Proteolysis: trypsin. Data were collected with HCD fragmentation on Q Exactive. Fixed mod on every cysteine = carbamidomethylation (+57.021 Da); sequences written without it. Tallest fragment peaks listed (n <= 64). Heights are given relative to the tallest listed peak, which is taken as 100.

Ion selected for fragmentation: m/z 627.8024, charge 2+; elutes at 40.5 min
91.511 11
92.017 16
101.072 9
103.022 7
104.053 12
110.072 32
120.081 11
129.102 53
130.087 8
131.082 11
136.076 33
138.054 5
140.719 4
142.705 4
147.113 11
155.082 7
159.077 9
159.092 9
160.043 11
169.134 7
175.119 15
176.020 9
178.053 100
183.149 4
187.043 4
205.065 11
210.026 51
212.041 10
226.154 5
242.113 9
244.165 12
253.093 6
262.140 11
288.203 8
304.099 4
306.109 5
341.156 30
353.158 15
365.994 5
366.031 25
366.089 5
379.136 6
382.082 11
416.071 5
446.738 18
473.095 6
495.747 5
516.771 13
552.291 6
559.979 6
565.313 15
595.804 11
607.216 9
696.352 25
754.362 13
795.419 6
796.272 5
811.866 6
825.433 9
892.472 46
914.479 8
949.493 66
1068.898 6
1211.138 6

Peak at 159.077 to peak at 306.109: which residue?
Gap 147.032: methionine (M) with oxidation, residue mass 147.035.

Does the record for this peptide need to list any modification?
Yes, specifically oxidation on M3.

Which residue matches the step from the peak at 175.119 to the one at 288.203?
They sit 113.084 apart, and that matches leucine or isoleucine (L/I) (residue mass 113.084).

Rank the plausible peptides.
1. SAM(ox)GPVMNYLR: almost certain, 99%

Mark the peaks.
175.119  y1
288.203  y2
565.313  y4
696.352  y5
795.419  y6
892.472  y7
446.738  y7++
949.493  y8
159.077  b2
306.109  b3
242.113  b3-CH4SO
131.082  a2
595.804  prec-CH4SO++
104.053  M immonium
136.076  Y immonium

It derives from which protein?
Coilin (COIL, Q8RWK8), residues 593 to 603.